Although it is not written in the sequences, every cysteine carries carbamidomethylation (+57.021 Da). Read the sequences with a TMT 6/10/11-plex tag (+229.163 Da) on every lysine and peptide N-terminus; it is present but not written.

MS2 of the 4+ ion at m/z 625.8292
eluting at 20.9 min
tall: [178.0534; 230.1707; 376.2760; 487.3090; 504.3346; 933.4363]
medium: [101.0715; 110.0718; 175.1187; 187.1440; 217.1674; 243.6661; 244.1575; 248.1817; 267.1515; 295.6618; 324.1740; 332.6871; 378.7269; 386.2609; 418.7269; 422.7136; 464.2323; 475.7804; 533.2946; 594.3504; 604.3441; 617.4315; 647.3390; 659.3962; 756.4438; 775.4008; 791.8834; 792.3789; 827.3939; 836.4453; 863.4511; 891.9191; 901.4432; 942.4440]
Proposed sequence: GVM[+15.9949]GGQSAGPQHTEAETIQK (prob. 0.99)
Chemical formula: C99[13C]8H176N28[15N]2O36S
Mass error: +3.3 ppm
Bond coverage: 10 of 19
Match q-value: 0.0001
From protein: General vesicular transport factor p115 (Uso1, P41542)
Position in protein: 6-25
Observed mass: 2499.288 Da
Order taken from the database: G1-V2, S7-E14
Assignments: 504.3346 y2; 376.2760 y1; 933.4363 b17-18^2; 487.3090 y2-17; 230.1707 tag ion; 647.3390 b5; 891.9191 b16^2; 533.2946 b3; 827.3939 b15^2; 792.3789 b14^2 iso1; 244.1575 y2-17^2; 110.0718 imm. H; 791.8834 b14^2; 101.0715 imm. Q; 775.4008 b6; 386.2609 b2; 942.4440 b17^2; 863.4511 y14^2

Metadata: Sample origin: Rattus norvegicus. Sample details: material: adenohypophysis; multiplexed conditions: negative control and GnRH (gonadorelin) treated. The protein sample was treated with trypsin for digestion. The peptide ions were fragmented by HCD; the mass spectrometer was Q Exactive HF.